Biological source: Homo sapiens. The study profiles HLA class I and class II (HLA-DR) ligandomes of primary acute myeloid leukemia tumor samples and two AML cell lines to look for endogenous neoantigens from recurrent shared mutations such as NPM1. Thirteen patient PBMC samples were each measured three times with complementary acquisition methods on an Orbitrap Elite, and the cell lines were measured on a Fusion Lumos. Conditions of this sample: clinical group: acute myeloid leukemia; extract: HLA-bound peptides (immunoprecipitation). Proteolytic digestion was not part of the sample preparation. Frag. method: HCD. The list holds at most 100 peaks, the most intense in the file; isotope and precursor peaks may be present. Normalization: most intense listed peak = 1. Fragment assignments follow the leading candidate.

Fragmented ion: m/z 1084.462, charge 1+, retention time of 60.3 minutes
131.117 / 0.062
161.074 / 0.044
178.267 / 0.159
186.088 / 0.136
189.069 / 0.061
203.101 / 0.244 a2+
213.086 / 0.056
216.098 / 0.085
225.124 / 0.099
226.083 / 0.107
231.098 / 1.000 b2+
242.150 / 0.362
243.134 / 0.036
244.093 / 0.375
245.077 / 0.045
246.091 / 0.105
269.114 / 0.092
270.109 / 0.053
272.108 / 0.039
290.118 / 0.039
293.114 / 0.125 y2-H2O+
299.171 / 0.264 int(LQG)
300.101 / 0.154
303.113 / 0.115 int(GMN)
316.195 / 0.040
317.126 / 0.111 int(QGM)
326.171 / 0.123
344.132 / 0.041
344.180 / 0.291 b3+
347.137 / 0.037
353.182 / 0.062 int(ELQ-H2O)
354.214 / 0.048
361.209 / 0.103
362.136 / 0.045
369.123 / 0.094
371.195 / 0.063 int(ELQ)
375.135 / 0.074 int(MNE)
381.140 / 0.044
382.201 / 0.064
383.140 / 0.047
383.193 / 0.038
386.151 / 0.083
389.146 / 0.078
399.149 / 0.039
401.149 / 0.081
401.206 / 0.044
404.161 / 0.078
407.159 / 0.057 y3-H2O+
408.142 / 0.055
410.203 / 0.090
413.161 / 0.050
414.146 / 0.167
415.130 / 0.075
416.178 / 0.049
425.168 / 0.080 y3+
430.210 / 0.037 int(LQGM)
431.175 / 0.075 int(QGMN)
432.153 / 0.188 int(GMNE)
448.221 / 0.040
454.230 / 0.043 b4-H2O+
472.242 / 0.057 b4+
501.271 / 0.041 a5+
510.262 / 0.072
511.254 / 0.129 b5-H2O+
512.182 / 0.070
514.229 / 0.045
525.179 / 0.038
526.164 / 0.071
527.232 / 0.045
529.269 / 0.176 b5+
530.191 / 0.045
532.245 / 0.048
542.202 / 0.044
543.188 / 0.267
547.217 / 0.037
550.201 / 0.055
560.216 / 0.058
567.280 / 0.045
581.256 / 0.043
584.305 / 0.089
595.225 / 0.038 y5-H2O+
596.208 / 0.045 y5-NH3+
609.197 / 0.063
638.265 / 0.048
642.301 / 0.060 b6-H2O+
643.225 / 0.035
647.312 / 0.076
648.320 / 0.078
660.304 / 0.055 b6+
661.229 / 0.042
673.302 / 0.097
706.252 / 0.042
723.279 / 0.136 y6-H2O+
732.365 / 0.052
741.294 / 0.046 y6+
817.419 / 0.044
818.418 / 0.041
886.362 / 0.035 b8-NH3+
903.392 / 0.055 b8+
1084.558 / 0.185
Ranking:
#1 TELQGMNEY | near certain
Modified residues: none
Monoisotopic mass: 1083.4543 Da
Share of listed intensity explained: 40%
Cleavages seen: 6 of 8
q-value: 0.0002
Protein: Chromodomain-helicase-DNA-binding protein 4 (CHD4, Q14839)
Protein positions: 1268-1276
Order not fixed by the main ion series: T1-E2, N7-E8